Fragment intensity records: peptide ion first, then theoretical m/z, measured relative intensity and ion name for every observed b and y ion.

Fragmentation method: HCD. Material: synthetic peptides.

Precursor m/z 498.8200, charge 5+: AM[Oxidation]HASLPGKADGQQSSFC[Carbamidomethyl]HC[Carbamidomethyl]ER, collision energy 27
175.119 6 y1
201.089 2 y4³⁺
257.608 5 b5²⁺
301.129 2 y4²⁺
304.162 2 y2
314.150 12 b6²⁺
356.139 5 b3
381.145 12 y5²⁺
427.176 15 b4
454.679 14 y6²⁺
464.192 14 y3
498.195 29 y7²⁺
514.208 44 b5
541.711 75 y8²⁺
548.266 2 b11²⁺
570.576 2 y14³⁺
576.777 6 b12²⁺
577.270 2 b17³⁺
589.583 10 y15³⁺
601.251 24 y4
605.740 15 y9²⁺
621.934 100 y16³⁺
627.292 30 b6
640.806 12 b13²⁺
698.280 9 y11²⁺
704.836 2 b14²⁺
755.794 7 y12²⁺
761.282 15 y5
791.312 12 y13²⁺
883.870 6 y15²⁺
908.350 5 y6
995.382 2 y7
1082.414 5 y8

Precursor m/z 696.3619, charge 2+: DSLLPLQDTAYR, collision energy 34
175.119 4 y1
203.066 7 b2
316.150 17 b3
338.182 1 y2
409.219 1 y3
429.234 1 b4
482.248 11 y8²⁺
510.267 12 y4
538.790 2 y9²⁺
625.294 6 y5
753.353 11 y6
866.437 8 y7
963.489 100 y8
1076.573 7 y9

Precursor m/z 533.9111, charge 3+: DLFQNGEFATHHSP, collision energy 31
116.071 92 y1
203.103 45 y2
229.118 100 b2
340.162 23 y3
376.187 14 b3
398.690 12 y7²⁺
463.212 11 y8²⁺
477.220 21 y4
491.723 13 y9²⁺
548.744 55 y10²⁺
578.268 26 y5
612.773 41 y11²⁺
649.305 27 y6
686.307 84 y12²⁺
796.374 37 y7
982.438 21 y9
1096.481 40 y10

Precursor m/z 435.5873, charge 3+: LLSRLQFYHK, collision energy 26
147.113 5 y1
227.175 8 b2
284.172 5 y2
447.235 2 y3
539.793 100 y8²⁺
594.303 3 y4
596.335 73 y9²⁺

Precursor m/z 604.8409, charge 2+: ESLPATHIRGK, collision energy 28
147.113 2 y1
204.134 2 y2
217.082 12 b2
330.166 3 b3
356.217 3 y6²⁺
360.235 5 y3
391.735 2 y7²⁺
440.262 100 y8²⁺
473.319 5 y4
496.804 19 y9²⁺
540.320 5 y10²⁺
610.378 11 y5
711.426 12 y6
736.362 1 b7
782.463 10 y7
849.446 1 b8
879.516 78 y8
992.600 2 y9

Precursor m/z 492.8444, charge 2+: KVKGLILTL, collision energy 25
132.102 17 y1
228.171 7 b2
233.150 100 y2
320.231 2 b6²⁺
346.234 11 y3
356.266 5 b3
376.773 12 b7²⁺
427.297 57 b8²⁺
459.318 3 y4
526.371 10 b5
639.455 31 b6
752.539 73 b7
853.587 17 b8
856.587 7 y8

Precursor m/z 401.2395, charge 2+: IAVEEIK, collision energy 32
147.113 29 y1
185.128 36 b2
260.197 48 y2
389.239 16 y3
413.239 4 b4
518.282 31 y4
542.282 5 b5
617.350 65 y5
688.388 100 y6

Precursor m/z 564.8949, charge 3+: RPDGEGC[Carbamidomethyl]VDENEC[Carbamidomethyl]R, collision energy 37
175.119 17 y1
254.161 15 b2
278.130 2 b5²⁺
306.640 9 b6²⁺
335.150 35 y2
369.188 24 b3
386.656 11 b7²⁺
426.210 9 b4
464.192 17 y3
493.703 1 b9²⁺
555.252 36 b5
558.225 1 b10²⁺
578.235 50 y4
612.274 49 b6
707.278 52 y5
772.304 82 b7
822.305 100 y6
871.373 7 b8
921.373 22 y7
986.400 12 b9
1081.404 1 y8
1115.442 2 b10

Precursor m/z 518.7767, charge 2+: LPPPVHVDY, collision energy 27
182.081 7 y1
211.144 21 b2
297.108 4 y2
308.197 1 b3
413.708 13 y7²⁺
428.240 3 b8²⁺
462.235 60 y8²⁺
533.235 3 y4
641.377 2 b6
729.357 7 y6
740.445 1 b7
826.409 100 y7
855.472 2 b8
923.462 6 y8

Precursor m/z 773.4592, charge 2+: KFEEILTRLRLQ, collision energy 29
147.076 100 y1
260.160 22 y2
276.171 11 b2
416.262 6 y3
506.835 36 y8²⁺
529.346 22 y4
534.256 10 b4
571.356 60 y9²⁺
635.878 16 y10²⁺
643.883 71 b10²⁺
647.340 14 b5
700.425 51 b11²⁺
760.424 6 b6
861.472 7 b7
1017.573 6 b8

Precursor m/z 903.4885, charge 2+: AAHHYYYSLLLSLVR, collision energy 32
175.119 19 y1
274.187 2 y2
280.140 97 b3
387.271 5 y3
417.199 51 b4
474.303 8 y4
580.263 36 b5
587.388 8 y5
610.298 5 b10²⁺
666.840 2 b11²⁺
700.472 9 y6
743.326 13 b6
763.922 32 y12²⁺
813.556 8 y7
832.451 29 y13²⁺
867.970 3 y14²⁺
900.588 25 y8
906.389 5 b7
1063.651 40 y9
1106.505 3 b9
1219.589 5 b10
1226.714 82 y10
1389.778 100 y11
1526.837 48 y12

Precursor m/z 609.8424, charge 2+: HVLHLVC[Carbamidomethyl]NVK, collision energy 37
147.113 50 y1
237.135 100 b2
246.181 14 y2
300.684 17 b5²⁺
350.219 52 b3
360.224 11 y3
430.234 16 b7²⁺
435.237 17 y7²⁺
487.278 28 b4
491.779 3 y8²⁺
520.255 46 y4
600.362 28 b5
619.323 37 y5
699.430 19 b6
732.407 33 y6
869.466 26 y7
973.504 11 b8
982.550 40 y8
1081.619 6 y9

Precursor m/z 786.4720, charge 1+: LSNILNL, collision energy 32
201.123 6 b2
246.145 8 y2
315.166 100 b3
359.229 7 y3
428.250 59 b4
541.334 13 b5